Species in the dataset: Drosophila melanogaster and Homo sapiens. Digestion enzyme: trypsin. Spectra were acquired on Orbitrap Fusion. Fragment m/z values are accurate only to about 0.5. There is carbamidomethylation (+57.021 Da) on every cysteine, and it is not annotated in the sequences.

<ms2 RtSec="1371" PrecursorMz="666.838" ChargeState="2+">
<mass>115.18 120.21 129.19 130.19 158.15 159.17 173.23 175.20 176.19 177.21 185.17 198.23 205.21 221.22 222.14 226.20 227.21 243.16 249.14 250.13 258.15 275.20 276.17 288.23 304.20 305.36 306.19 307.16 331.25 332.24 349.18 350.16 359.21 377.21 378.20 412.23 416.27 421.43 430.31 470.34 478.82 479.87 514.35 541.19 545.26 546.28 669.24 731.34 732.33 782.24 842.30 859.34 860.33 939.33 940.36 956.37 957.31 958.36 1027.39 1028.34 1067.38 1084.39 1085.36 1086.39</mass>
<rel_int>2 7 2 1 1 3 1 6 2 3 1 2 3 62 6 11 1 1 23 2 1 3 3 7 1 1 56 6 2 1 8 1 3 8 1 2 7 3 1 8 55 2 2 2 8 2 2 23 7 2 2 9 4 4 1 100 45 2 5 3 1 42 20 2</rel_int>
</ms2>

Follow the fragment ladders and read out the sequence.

The precursor, m/z 666.838 with charge state 2+, has neutral mass 1331.661 Da.

y series, C-terminal residue first, counted from water plus a proton (19.018):
y1 175.20: +156.18 = R
y3 416.27: +241.07 = possibly K/Q + L/I (order not shown)
y4 545.26: +128.99 = E
y5 731.34: +186.08 = W
y6 859.34: +128.00 = K/Q
y7 956.37: +97.03 = P
y(n) 1084.39: +128.02 = possibly K/Q, or A + G (order not shown)
MH+ exceeds the last y ion by 248.28, corresponding to possibly F + T, or M(+15.99) + T (order not shown)

We read the b series from the N-terminus, starting from a proton (1.007):
b2 249.14: +248.13 = possibly F + T, or M(+15.99) + T (order not shown)
b3 306.19: +57.05 = G
b4 377.21: +71.02 = A

These singly charged ions give only part of the sequence: [248.13 Da]GAP(K/Q)WE[241.07 Da]R.

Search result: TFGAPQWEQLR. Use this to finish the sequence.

- TF: calculated 248.116, observed 248.13
- QL: calculated 241.143, observed 241.07
Calculated mass 1331.662 Da; observed 1331.661 Da.

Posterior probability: 99%
Peak identities:
175.20 → y1
416.27 → y3
545.26 → y4
731.34 → y5
859.34 → y6
956.37 → y7
478.82 → y7++
514.35 → y8++
1084.39 → y9
249.14 → b2
306.19 → b3
377.21 → b4
842.30 → y6-NH3
939.33 → y7-NH3
359.21 → b4-H2O
221.22 → a2
349.18 → a4
120.21 → F immonium
159.17 → W immonium
378.20 → b4 M+1
546.28 → y4 M+1
732.33 → y5 M+1
860.33 → y6 M+1
940.36 → y7-NH3 M+1
957.31 → y7 M+1
1085.36 → y9 M+1